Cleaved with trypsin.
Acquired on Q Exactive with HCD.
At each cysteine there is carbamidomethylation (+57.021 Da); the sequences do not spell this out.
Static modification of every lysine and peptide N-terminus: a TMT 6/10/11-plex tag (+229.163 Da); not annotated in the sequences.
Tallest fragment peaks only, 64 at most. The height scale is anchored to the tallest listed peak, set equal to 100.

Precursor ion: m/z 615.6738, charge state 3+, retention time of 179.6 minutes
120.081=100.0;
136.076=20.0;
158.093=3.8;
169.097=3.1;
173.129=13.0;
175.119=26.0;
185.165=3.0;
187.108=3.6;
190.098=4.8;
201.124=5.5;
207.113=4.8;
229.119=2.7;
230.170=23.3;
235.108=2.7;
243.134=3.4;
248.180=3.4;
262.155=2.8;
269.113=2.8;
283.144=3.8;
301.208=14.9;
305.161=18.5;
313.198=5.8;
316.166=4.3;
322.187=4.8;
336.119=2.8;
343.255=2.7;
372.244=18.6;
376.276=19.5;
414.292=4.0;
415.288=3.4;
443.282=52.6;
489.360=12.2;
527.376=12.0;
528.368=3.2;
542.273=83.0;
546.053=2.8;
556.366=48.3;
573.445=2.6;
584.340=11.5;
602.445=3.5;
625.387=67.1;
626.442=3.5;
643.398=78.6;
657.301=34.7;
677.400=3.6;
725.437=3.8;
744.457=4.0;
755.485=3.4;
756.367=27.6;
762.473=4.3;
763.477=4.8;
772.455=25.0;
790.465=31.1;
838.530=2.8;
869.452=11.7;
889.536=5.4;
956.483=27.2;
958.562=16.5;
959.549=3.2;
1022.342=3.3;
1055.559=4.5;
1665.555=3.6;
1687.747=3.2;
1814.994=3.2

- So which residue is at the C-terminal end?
  Arginine (R).

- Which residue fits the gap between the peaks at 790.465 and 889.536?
  Gap of 99.071 observed, consistent with residue mass 99.068 for valine (V).

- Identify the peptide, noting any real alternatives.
  AAALSFVSLVDGYFR, very strong

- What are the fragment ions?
  - 120.081: imm. F
- 136.076: imm. Y
- 158.093: y1-NH3+
- 169.097: internal VS-H2O
- 173.129: internal LS-CO
- 175.119: y1+
- 187.108: internal VS
- 201.124: internal LS
- 207.113: internal SF-CO
- 230.170: tag ion
- 235.108: internal SF
- 301.208: b1+
- 305.161: y2-NH3+
- 322.187: y2+
- 336.119: internal DGY
- 372.244: b2+
- 415.288: a3+
- 443.282: b3+
- 528.368: a4+
- 542.273: y4+
- 556.366: b4+
- 625.387: b5-H2O+
- 643.398: b5+
- 657.301: y5+
- 756.367: y6+
- 762.473: a6+
- 772.455: b6-H2O+
- 790.465: b6+
- 869.452: y7+
- 889.536: b7+
- 956.483: y8+
- 958.562: b8-H2O+
- 1055.559: y9+